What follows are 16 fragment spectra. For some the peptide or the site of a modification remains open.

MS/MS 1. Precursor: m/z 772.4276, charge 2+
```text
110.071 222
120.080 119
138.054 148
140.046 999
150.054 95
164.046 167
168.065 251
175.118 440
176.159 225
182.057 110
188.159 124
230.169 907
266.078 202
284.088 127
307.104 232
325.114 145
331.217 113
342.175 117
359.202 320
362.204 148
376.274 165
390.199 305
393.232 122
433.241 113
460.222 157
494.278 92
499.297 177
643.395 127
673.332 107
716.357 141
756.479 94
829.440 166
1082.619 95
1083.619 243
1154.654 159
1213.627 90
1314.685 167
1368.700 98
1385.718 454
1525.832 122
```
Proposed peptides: {"(+229.16)-C(+57.02)APSAIIIEPSR via the M+1 peak": "99%"}
Modified residues: a TMT 6/10/11-plex tag on the N-terminus and carbamidomethylation on C1
Protein match: ATP-dependent RNA helicase (NEMVEDRAFT_v1g199320, A7RMK9)
Location: 299-310
Order taken from the database: P3-A5, I7-E9, P10-S11
Marked peaks:
m/z 230.169: tag ion
m/z 175.118: y1
m/z 359.202: y3
m/z 390.199: b1
m/z 1083.619: y10 isotope
m/z 829.440: b6
m/z 362.204: a1
m/z 716.357: b5
m/z 342.175: y3-NH3
m/z 433.241: a2
m/z 1082.619: y10

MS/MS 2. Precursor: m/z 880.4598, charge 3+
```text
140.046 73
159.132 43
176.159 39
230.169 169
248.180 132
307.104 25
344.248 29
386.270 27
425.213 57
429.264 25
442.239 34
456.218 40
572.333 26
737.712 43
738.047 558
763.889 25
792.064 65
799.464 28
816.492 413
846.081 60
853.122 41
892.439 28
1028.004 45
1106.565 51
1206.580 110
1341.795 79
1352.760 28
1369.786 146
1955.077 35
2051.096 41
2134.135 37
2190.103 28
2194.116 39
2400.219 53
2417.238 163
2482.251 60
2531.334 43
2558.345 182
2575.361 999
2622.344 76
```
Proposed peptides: {"(+229.16)-RGETGPQGK(+229.16)P(+15.99)GPTGAQGM(+15.99)P(+15.99)GPR": "25%", "(+229.16)-RGETGPQGK(+229.16)P(+15.99)GP(+15.99)TGAQGMP(+15.99)GPR": "5%"}
Marked peaks, assuming the first:
m/z 230.169: tag ion
m/z 1369.786: b9
m/z 1206.580: y13-CH4SO
m/z 1341.795: a9
m/z 425.213: y4-NH3
m/z 2051.096: b17
m/z 2134.135: b18-CH4SO
m/z 442.239: y4
m/z 2190.103: y21-CH4SO
m/z 1352.760: b9-NH3
m/z 386.270: b1
m/z 572.333: b3

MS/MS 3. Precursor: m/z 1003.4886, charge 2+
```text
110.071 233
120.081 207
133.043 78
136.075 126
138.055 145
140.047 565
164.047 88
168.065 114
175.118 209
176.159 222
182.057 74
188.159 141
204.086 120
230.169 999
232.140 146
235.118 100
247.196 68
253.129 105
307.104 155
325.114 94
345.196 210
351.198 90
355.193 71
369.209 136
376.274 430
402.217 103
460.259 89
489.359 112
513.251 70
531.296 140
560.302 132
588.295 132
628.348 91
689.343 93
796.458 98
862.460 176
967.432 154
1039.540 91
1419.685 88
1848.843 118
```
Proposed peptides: {"(+229.16)-DGWTYDNEC(+57.02)FLK(+229.16)": "99%"}
Modified residues: a TMT 6/10/11-plex tag on the N-terminus, carbamidomethylation on C9 and a TMT 6/10/11-plex tag on K12
Error: -1.5 ppm
Protein match: Kazal-like domain-containing protein (NEMVEDRAFT_v1g113718, A7SCV7)
Location: 275-286
Termini: one end was not made by the enzyme
Order taken from the database: Y5-D6, N7-E8, C9-F10
Marked peaks:
m/z 230.169: tag ion
m/z 376.274: y1
m/z 345.196: b1
m/z 120.081: imm(F)
m/z 967.432: b6
m/z 588.295: b3
m/z 560.302: a3
m/z 136.075: imm(Y)
m/z 489.359: y2
m/z 402.217: b2
m/z 796.458: y4
m/z 689.343: b4
m/z 1039.540: y6
m/z 133.043: imm(C(cam))

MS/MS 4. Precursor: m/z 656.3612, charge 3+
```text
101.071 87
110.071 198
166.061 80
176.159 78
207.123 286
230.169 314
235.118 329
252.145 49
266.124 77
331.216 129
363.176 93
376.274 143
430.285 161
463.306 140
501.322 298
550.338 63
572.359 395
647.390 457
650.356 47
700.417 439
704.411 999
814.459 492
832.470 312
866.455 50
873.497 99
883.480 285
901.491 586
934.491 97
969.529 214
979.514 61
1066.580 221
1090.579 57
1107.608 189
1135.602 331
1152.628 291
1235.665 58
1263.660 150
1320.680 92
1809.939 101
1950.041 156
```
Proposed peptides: {"(+229.16)-TVAAQNSPHQGPSSK(+229.16)": "75%"}
Marked peaks:
m/z 704.411: y5
m/z 901.491: b7
m/z 814.459: b6
m/z 647.390: y4
m/z 700.417: b5
m/z 572.359: b4
m/z 1135.602: b9
m/z 235.118: PH internal
m/z 230.169: tag ion
m/z 832.470: y6
m/z 501.322: b3
m/z 207.123: PH-CO internal
m/z 883.480: b7-H2O
m/z 1066.580: y8
m/z 969.529: y7
m/z 110.071: imm(H)
m/z 1107.608: a9
m/z 430.285: b2
m/z 1263.660: b10
m/z 376.274: y1
m/z 463.306: y2
m/z 331.216: b1
m/z 873.497: a7
m/z 363.176: PHQ internal
m/z 1320.680: b11
m/z 101.071: imm(Q)
m/z 266.124: HQ internal
m/z 550.338: y3
m/z 1235.665: a10
m/z 650.356: precursor-H2O 3+

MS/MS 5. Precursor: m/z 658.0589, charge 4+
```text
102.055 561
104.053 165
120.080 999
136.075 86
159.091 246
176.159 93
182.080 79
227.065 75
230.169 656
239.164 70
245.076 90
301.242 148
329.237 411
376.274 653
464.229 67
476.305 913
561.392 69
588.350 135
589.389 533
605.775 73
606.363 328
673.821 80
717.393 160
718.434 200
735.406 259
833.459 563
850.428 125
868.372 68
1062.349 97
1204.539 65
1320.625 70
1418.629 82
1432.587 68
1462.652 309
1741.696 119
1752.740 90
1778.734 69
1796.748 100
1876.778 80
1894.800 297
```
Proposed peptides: {"(+229.16)-VFIEDFETVDWMDEETK(+229.16) with a potassium ion in place of a proton (+37.956 Da) (unlocalised)": "90%"}
Protein match: Endothelin-converting enzyme 1 (NEMVEDRAFT_v1g105766, A7S632)
Location: 391-407
Marked peaks:
m/z 120.080: imm(F)
m/z 476.305: b2
m/z 230.169: tag ion
m/z 376.274: y1
m/z 833.459: b5
m/z 102.055: imm(E)
m/z 589.389: b3
m/z 329.237: b1
m/z 606.363: y3
m/z 1462.652: b10
m/z 1894.800: b13
m/z 735.406: y4
m/z 159.091: imm(W)
m/z 718.434: b4
m/z 104.053: imm(M)
m/z 717.393: y4-H2O
m/z 301.242: a1
m/z 588.350: y3-H2O
m/z 850.428: y5
m/z 1796.748: y12
m/z 245.076: ED internal
m/z 227.065: ED-H2O internal
m/z 239.164: y2 2+
m/z 1778.734: y12-H2O
m/z 561.392: a3

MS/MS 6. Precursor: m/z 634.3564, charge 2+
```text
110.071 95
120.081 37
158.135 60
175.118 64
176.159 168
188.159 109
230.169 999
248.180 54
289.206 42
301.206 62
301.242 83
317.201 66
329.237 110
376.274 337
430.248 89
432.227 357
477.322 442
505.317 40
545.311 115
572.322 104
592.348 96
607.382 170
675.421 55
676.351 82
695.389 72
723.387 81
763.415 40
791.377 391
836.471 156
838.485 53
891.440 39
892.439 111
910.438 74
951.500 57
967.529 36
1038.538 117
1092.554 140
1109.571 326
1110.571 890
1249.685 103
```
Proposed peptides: {"(+229.16)-VQDFGDK(+229.16) via the M+1 peak": "30%", "(+229.16)-SEVAM(+15.99)EK(+229.16)": "5%"}
Marked peaks, assuming the first:
m/z 230.169: tag ion
m/z 376.274: y1
m/z 892.439: b6 isotope
m/z 329.237: b1
m/z 572.322: b3
m/z 301.242: a1
m/z 695.389: y4
m/z 891.440: b6
m/z 120.081: imm(F)

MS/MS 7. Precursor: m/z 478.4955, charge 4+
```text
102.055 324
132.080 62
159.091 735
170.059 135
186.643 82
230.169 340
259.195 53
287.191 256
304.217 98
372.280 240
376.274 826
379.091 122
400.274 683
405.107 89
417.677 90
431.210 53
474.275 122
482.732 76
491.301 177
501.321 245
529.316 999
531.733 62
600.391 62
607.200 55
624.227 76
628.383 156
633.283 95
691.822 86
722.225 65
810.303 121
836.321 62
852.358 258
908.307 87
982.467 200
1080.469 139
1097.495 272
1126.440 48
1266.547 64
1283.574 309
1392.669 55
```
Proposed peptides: {"(+229.16)-GIEVWDLNPEDK(+229.16) + a calcium ion in place of two protons (+37.947 Da) (site open)": "90%"}
Protein match: Probable glycerol kinase (NEMVEDRAFT_v1g213886, A7SKX9)
Location: 467-478
Marked peaks:
m/z 529.316: b3
m/z 376.274: y1
m/z 159.091: imm(W)
m/z 400.274: b2
m/z 230.169: tag ion
m/z 102.055: imm(E)
m/z 1283.574: y8
m/z 1097.495: y7
m/z 852.358: y5-NH3
m/z 287.191: b1
m/z 501.321: a3
m/z 372.280: a2
m/z 982.467: y6
m/z 491.301: y2
m/z 628.383: b4
m/z 1080.469: y7-NH3
m/z 474.275: y2-NH3
m/z 379.091: NPE(+37.95) internal
m/z 633.283: y8-H2O 2+
m/z 691.822: y9 2+
m/z 482.732: y6-H2O 2+
m/z 1266.547: y8-NH3
m/z 600.391: a4
m/z 259.195: a1

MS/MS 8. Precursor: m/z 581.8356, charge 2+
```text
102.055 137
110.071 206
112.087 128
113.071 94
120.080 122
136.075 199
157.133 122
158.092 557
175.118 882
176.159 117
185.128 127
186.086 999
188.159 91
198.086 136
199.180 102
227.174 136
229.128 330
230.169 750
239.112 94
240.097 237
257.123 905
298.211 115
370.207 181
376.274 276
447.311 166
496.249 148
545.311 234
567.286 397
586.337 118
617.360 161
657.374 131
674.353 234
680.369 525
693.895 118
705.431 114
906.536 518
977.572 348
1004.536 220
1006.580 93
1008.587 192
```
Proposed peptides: {"NAAILIASYAR": "90%"}
Modified residues: none
Error: +5.2 ppm
Protein match: Uncharacterized protein (NEMVEDRAFT_v1g177548, A7RGF6)
Location: 757-767
Order taken from the database: N1-A2, S8-A10
Marked peaks:
m/z 186.086: b2
m/z 257.123: b3
m/z 175.118: y1
m/z 158.092: a2
m/z 680.369: y6
m/z 906.536: y8
m/z 567.286: y5
m/z 977.572: y9
m/z 229.128: a3
m/z 240.097: b3-NH3
m/z 136.075: imm(Y)
m/z 370.207: b4
m/z 496.249: y4
m/z 227.174: IL internal
m/z 112.087: imm(R-NH3)
m/z 185.128: AI internal
m/z 157.133: AI-CO internal
m/z 298.211: AIL internal
m/z 199.180: IL-CO internal
m/z 239.112: b3-H2O

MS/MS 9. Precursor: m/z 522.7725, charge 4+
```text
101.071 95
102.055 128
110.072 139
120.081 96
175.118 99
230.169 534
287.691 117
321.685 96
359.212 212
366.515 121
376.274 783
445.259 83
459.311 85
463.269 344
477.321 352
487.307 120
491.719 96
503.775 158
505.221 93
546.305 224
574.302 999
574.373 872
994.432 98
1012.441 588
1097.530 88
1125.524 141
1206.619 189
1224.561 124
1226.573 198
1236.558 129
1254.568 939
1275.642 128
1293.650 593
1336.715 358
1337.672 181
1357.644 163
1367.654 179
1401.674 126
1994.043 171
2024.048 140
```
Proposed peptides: {"(+229.16)-ESQISAEIELM(+15.99)PTK(+229.16) with a potassium ion in place of a proton (+37.956 Da) (unlocalised)": "90%"}
Protein match: MHD domain-containing protein (NEMVEDRAFT_v1g102934, A7S370)
Location: 357-370
Marked peaks:
m/z 574.302: b3
m/z 1254.568: b9
m/z 574.373: y3
m/z 376.274: y1
m/z 1012.441: b7
m/z 230.169: tag ion
m/z 477.321: y2
m/z 546.305: a3
m/z 359.212: b1
m/z 1226.573: y8-NH3
m/z 1367.654: b10
m/z 1125.524: b8
m/z 1236.558: b9-H2O
m/z 102.055: imm(E)
m/z 1401.674: y10
m/z 287.691: y3 2+
m/z 994.432: b7-H2O
m/z 101.071: imm(Q)
m/z 1097.530: a8
m/z 459.311: y2-H2O

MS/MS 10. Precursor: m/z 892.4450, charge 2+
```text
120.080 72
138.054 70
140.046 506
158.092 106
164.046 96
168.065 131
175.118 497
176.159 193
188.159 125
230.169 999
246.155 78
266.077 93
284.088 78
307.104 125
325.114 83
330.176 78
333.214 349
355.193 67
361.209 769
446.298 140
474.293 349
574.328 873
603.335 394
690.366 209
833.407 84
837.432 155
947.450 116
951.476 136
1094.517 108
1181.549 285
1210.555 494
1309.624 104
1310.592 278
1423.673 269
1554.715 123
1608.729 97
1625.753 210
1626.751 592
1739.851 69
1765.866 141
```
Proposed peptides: {"(+229.16)-MLESYLEANN(+0.98)DVR": "25%", "(+229.16)-MLESYLEAN(+0.98)NDVR": "15%"}
Marked peaks, assuming the first:
m/z 230.169: tag ion
m/z 361.209: b1
m/z 175.118: y1
m/z 603.335: b3
m/z 333.214: a1
m/z 474.293: b2
m/z 1181.549: y10
m/z 1310.592: y11
m/z 1423.673: y12
m/z 690.366: b4
m/z 446.298: a2
m/z 1094.517: y9
m/z 158.092: y1-NH3

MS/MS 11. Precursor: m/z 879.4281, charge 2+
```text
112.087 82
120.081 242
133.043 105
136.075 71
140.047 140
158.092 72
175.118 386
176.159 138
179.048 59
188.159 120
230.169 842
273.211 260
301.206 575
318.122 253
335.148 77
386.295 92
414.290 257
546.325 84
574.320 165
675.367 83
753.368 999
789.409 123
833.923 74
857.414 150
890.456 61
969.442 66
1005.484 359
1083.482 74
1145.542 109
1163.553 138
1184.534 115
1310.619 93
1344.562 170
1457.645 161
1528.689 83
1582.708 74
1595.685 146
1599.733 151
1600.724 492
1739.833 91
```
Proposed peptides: {"(+229.16)-ALC(+57.02)TNTDGTFIC(+57.02)R": "99%"}
Modified residues: a TMT 6/10/11-plex tag on the N-terminus, carbamidomethylation on C3 and carbamidomethylation on C12
Error: -1.3 ppm
Protein match: EGF-like domain-containing protein (NEMVEDRAFT_v1g80370, A7RGE4)
Location: 431-443
Termini: one end was not made by the enzyme
Order taken from the database: G8-T9
Marked peaks:
m/z 753.368: y6
m/z 230.169: tag ion
m/z 301.206: b1
m/z 175.118: y1
m/z 1005.484: b7
m/z 273.211: a1
m/z 414.290: b2
m/z 318.122: y2-NH3
m/z 120.081: imm(F)
m/z 1344.562: y11
m/z 574.320: b3
m/z 1457.645: y12
m/z 1163.553: b9
m/z 789.409: b5
m/z 1184.534: y10
m/z 1145.542: b9-H2O
m/z 133.043: imm(C(cam))
m/z 1310.619: b10
m/z 386.295: a2
m/z 546.325: a3
m/z 675.367: b4
m/z 112.087: imm(R-NH3)
m/z 335.148: y2
m/z 1083.482: y9
m/z 158.092: y1-NH3
m/z 969.442: y8
m/z 890.456: b6

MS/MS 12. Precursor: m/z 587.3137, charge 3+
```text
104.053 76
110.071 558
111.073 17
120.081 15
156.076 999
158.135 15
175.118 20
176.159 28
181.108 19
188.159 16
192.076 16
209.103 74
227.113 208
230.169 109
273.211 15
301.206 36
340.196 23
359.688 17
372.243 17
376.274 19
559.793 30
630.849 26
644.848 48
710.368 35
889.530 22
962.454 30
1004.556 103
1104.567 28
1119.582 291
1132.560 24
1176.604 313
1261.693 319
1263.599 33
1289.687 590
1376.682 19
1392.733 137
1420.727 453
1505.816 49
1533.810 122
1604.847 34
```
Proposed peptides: {"(+229.16)-AAC(+57.02)K(+229.16)DDGLMLAH": "99%"}
Modified residues: a TMT 6/10/11-plex tag on the N-terminus, carbamidomethylation on C3 and a TMT 6/10/11-plex tag on K4
Error: +1.7 ppm
Protein match: Kazal-like domain-containing protein (NEMVEDRAFT_v1g113651, A7SCV8)
Location: 37-48
Termini: one end was not made by the enzyme
Order taken from the database: C3-K4
Marked peaks:
m/z 156.076: y1
m/z 1289.687: b8
m/z 110.071: imm(H)
m/z 1420.727: b9
m/z 1261.693: a8
m/z 1176.604: b7
m/z 1119.582: b6
m/z 227.113: y2
m/z 1392.733: a9
m/z 1533.810: b10
m/z 230.169: tag ion
m/z 1004.556: b5
m/z 104.053: imm(M)
m/z 209.103: y2-H2O
m/z 1505.816: a10
m/z 301.206: b1
m/z 1604.847: b11
m/z 340.196: y3
m/z 889.530: b4
m/z 111.073: imm(H) isotope
m/z 372.243: b2
m/z 273.211: a1

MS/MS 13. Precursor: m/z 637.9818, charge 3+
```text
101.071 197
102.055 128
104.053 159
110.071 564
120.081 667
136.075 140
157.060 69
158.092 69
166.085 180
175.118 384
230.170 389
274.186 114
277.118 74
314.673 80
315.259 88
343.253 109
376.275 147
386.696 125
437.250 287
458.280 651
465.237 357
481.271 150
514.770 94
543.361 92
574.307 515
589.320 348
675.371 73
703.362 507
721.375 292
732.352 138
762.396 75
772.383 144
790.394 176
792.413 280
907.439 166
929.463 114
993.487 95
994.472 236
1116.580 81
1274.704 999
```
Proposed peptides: {"(+229.16)-IDMNSQSN(+0.98)AFHYVR": "95%"}
Modified residues: a TMT 6/10/11-plex tag on the N-terminus and deamidation on N8
Error: +4.6 ppm
Protein match: Thrombospondin (M4LY86)
Location: 411-424
Order taken from the database: none
Marked peaks:
m/z 120.081: imm(F)
m/z 458.280: b2
m/z 110.071: imm(H)
m/z 574.307: y4
m/z 703.362: b4
m/z 230.170: tag ion
m/z 175.118: y1
m/z 589.320: b3
m/z 721.375: y5
m/z 437.250: y3
m/z 792.413: y6
m/z 994.472: y8
m/z 101.071: imm(Q)
m/z 790.394: b5
m/z 907.439: y7
m/z 104.053: imm(M)
m/z 772.383: b5-H2O
m/z 136.075: imm(Y)
m/z 274.186: y2
m/z 343.253: b1
m/z 315.259: a1
m/z 762.396: a5
m/z 675.371: a4
m/z 158.092: y1-NH3

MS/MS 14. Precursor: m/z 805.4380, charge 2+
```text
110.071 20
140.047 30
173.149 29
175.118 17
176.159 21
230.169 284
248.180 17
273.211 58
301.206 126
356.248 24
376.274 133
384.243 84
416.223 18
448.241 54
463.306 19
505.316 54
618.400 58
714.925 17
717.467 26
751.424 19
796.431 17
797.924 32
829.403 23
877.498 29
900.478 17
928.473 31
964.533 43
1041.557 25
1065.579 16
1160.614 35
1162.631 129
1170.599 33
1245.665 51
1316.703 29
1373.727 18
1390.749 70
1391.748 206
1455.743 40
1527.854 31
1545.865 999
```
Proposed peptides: {"(+229.16)-AM(+15.99)PTSC(+57.02)VLEK(+229.16)": "99%"}
Modified residues: a TMT 6/10/11-plex tag on the N-terminus, oxidation on M2, carbamidomethylation on C6 and a TMT 6/10/11-plex tag on K10
Error: -0.4 ppm
Termini: one end was not made by the enzyme
Order taken from the database: none
Marked peaks:
m/z 230.169: tag ion
m/z 376.274: y1
m/z 1162.631: y8
m/z 301.206: b1
m/z 384.243: b2-CH4SO
m/z 273.211: a1
m/z 618.400: y3
m/z 448.241: b2
m/z 505.316: y2
m/z 1245.665: y9-CH4SO
m/z 964.533: y6
m/z 1170.599: b9-CH4SO
m/z 928.473: b7-CH4SO
m/z 877.498: y5
m/z 717.467: y4
m/z 1041.557: b8-CH4SO
m/z 829.403: b6-CH4SO
m/z 796.431: precursor-H2O 2+
m/z 1065.579: y7

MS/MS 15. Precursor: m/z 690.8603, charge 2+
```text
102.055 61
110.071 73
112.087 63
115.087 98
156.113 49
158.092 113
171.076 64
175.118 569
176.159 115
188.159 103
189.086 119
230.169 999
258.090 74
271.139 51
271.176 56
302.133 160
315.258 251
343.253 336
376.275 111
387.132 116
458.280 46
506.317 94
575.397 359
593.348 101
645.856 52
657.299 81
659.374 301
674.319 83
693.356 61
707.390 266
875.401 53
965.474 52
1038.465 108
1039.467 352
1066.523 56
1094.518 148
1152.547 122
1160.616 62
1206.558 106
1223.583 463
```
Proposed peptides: {"(+229.16)-IYSNPC(+57.02)Q(+0.98)LR": "98%"}
Modified residues: a TMT 6/10/11-plex tag on the N-terminus, carbamidomethylation on C6 and deamidation on Q7
Error: -0.7 ppm
Order taken from the database: P5-L8
Marked peaks:
m/z 230.169: tag ion
m/z 175.118: y1
m/z 343.253: b1
m/z 707.390: b4
m/z 315.258: a1
m/z 387.132: PC(+57.02)Q(+0.98) internal
m/z 158.092: y1-NH3
m/z 1038.465: y8
m/z 593.348: b3
m/z 506.317: b2
m/z 657.299: y5-NH3
m/z 112.087: imm(R-NH3)
m/z 271.176: y2-NH3
m/z 875.401: y7

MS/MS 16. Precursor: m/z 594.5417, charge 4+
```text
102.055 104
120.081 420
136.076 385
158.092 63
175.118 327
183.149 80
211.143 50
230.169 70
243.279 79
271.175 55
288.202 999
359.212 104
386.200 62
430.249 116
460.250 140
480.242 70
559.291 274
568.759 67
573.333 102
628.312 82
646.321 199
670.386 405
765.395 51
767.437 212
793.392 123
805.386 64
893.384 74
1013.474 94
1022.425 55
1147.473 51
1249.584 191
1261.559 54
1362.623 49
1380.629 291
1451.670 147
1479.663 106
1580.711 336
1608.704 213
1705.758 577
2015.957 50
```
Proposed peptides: no reliable match

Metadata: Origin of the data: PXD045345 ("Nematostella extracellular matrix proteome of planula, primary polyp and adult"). The material is from Nematostella vectensis. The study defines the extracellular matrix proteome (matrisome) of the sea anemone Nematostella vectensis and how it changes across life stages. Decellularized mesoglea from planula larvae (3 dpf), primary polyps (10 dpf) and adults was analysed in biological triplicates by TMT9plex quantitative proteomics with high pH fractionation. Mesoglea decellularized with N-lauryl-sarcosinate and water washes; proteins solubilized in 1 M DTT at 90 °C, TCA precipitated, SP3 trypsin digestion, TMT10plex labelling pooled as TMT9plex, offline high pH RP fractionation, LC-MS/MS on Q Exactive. Protein cleavage by trypsin. Instrument | Q Exactive.